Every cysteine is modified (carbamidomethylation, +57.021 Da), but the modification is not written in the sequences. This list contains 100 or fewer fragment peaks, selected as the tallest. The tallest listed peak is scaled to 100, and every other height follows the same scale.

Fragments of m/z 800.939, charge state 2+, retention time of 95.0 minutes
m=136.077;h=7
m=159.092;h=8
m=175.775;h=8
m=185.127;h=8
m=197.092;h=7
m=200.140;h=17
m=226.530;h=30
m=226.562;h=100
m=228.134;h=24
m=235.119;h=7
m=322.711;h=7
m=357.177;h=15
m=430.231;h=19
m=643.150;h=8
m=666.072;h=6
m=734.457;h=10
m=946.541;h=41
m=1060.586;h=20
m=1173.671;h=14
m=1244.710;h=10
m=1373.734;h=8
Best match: NLEALNPDFVSLLR
Certainty: fairly high
PTMs: none
Calculated mass: 1599.8621 Da
Explained intensity: 45%
Cleavages seen: 6 of 13
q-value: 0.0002
Precursor neutral mass: 1599.863 Da
Order not shown by the fragments: N1-L2, P7-D8, F9-R14
Peak annotations:
946.541,y8
228.134,b2
1060.586,y9
200.140,a2
357.177,b3
1173.671,y10
734.457,y6
1244.710,y11
185.127,internal AL
1373.734,y12

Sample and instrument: The sample was sourced from Fomitopsis pinicola. Digestion enzyme: trypsin. The instrument used was Orbitrap Exploris 480.